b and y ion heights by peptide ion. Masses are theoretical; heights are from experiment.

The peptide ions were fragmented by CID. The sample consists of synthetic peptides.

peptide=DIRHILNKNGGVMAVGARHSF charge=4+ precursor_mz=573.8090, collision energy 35
975.483[4.0] <y9>
952.026[2.0] <b18++>
885.975[2.0] <y17++>
862.489[12.0] <b7>
844.442[16.0] <y8>
838.457[4.0] <b16++>
829.433[8.0] <y16++>
809.946[10.0] <b15++>
773.405[44.0] <y7>
772.891[16.0] <y15++>
760.412[78.0] <b14++>
748.446[22.0] <b6>
726.401[6.0] <y20+++>
724.893[16.0] <b13++>
715.870[54.0] <y14++>
709.717[32.0] <b20+++>
688.706[16.0] <y19+++>
674.337[100.0] <y6>
659.373[32.0] <b12++>
651.822[36.0] <y13++>
636.672[14.0] <y18+++>
635.362[42.0] <b5>
617.315[20.0] <y5>
609.839[6.0] <b11++>
594.801[10.0] <y12++>
590.986[10.0] <y17+++>
582.986[2.0] <b17+++>
581.328[4.0] <b10++>
552.817[26.0] <b9++>
540.300[24.0] <b15+++>
537.779[58.0] <y10++>
522.278[20.0] <b4>
515.597[12.0] <y15+++>
507.277[22.0] <b14+++>
495.796[40.0] <b8++>
488.245[16.0] <y9++>
483.598[8.0] <b13+++>
477.582[10.0] <y14+++>
439.918[6.0] <b12+++>
434.884[2.0] <y13+++>
431.748[10.0] <b7++>
422.725[8.0] <y8++>
390.177[4.0] <y3>
387.888[20.0] <b10+++>
385.219[4.0] <b3>
374.727[6.0] <b6++>
337.672[10.0] <y6++>
318.185[6.0] <b5++>
253.118[10.0] <y2>
229.118[4.0] <b2>
166.086[2.0] <y1>

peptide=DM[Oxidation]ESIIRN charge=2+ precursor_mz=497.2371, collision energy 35
861.413[54.0] <b7>
731.405[97.0] <y6>
705.312[37.0] <b6>
602.362[66.0] <y5>
592.228[33.0] <b5>
515.330[40.0] <y4>
479.144[65.0] <b4>
439.724[56.0] <y7++>
431.210[95.0] <b7++>
402.246[100.0] <y3>
392.112[32.0] <b3>
366.206[5.0] <y6++>
289.162[75.0] <y2>
263.070[39.0] <b2>

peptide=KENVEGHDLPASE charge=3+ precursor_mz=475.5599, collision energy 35
648.789[2.0] <y12++>
639.310[69.0] <b12++>
631.293[18.0] <y6>
600.299[3.0] <b5>
595.794[100.0] <b11++>
560.275[3.0] <b10++>
511.749[21.0] <b9++>
455.207[5.0] <b8++>
403.182[4.0] <y4>
397.693[2.0] <b7++>
235.092[14.0] <y2>
148.060[8.0] <y1>

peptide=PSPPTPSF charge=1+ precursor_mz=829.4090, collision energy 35
732.356[2.0] <y7>
664.330[2.0] <b7>
645.324[100.0] <y6>
480.245[6.0] <b5>
350.171[2.0] <y3>

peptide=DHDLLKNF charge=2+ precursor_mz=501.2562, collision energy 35
836.426[6.7] <b7>
749.419[75.5] <y6>
722.383[75.5] <b6>
634.392[26.7] <y5>
594.288[100.0] <b5>
521.308[24.4] <y4>
481.204[48.9] <b4>
443.743[86.7] <y7++>
418.717[57.8] <b7++>
408.224[35.5] <y3>
368.120[35.5] <b3>
361.695[8.9] <b6++>
280.129[44.4] <y2>
253.093[82.2] <b2>
166.086[8.9] <y1>

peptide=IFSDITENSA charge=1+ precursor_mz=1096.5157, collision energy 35
1007.468[100.0] <b9>
983.432[2.0] <y9>
920.436[53.0] <b8>
836.363[16.0] <y8>
806.393[57.0] <b7>
749.331[4.0] <y7>
677.350[15.0] <b6>
634.304[5.0] <y6>
576.303[18.0] <b5>
521.220[23.0] <y5>
463.219[9.0] <b4>
420.173[1.0] <y4>

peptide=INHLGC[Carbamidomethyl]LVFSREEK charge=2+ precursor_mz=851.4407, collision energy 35
1555.769[2.0] <b13>
1474.747[7.0] <y12>
1426.726[14.0] <b12>
1337.688[30.0] <y11>
1297.683[6.0] <b11>
1224.604[82.0] <y10>
1167.583[13.0] <y9>
1141.582[6.0] <b10>
1054.550[15.0] <b9>
1007.552[12.0] <y8>
907.482[26.0] <b8>
894.468[20.0] <y7>
808.413[25.0] <b7>
795.400[59.0] <y6>
794.899[28.0] <y13++>
778.388[86.0] <b13++>
737.877[100.0] <y12++>
713.867[12.0] <b12++>
695.329[8.0] <b6>
669.348[13.0] <y11++>
649.345[10.0] <b11++>
648.331[23.0] <y5>
612.806[6.0] <y10++>
584.295[2.0] <y9++>
571.295[1.0] <b10++>
561.299[8.0] <y4>
535.299[8.0] <b5>
478.277[16.0] <b4>
454.245[2.0] <b8++>
405.198[2.0] <y3>
404.710[3.0] <b7++>
365.193[26.0] <b3>
276.155[2.0] <y2>